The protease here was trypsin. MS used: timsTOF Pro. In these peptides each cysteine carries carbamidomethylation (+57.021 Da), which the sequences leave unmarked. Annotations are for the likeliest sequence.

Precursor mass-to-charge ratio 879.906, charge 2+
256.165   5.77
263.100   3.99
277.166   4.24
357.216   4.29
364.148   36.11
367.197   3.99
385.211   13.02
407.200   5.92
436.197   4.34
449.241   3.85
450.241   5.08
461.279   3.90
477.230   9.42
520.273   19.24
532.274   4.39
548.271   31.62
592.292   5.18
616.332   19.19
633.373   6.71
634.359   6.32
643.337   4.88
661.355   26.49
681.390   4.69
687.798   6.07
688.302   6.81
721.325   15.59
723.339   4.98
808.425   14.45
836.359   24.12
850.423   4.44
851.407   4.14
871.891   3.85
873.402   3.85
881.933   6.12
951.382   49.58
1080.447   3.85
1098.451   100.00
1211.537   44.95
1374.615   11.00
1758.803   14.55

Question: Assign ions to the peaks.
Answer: 407.200 y3 +MTR, 592.292 y5 +NA, 721.325 y6 +E, 836.359 y7 +D, 951.382 y8 +D, 1098.451 y9 +F, 1211.537 y10 +L, 1374.615 y11 +Y, 687.798 y11^2, 256.165 b3 +ALA, 385.211 b4 +E, 548.271 b5 +Y, 661.355 b6 +L, 808.425 b7 +F, 1080.447 y9-18, 367.197 b4-18, 643.337 b6-18, 520.273 a5, 1758.803 parent, 263.100 internal FD, 364.148 internal AEY, 477.230 internal LAEY, 688.302 y11^2+i

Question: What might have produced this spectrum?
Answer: ALAEYLFDDENAMTR (99%)

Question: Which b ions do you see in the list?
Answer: b3, b4, b5, b6 and b7.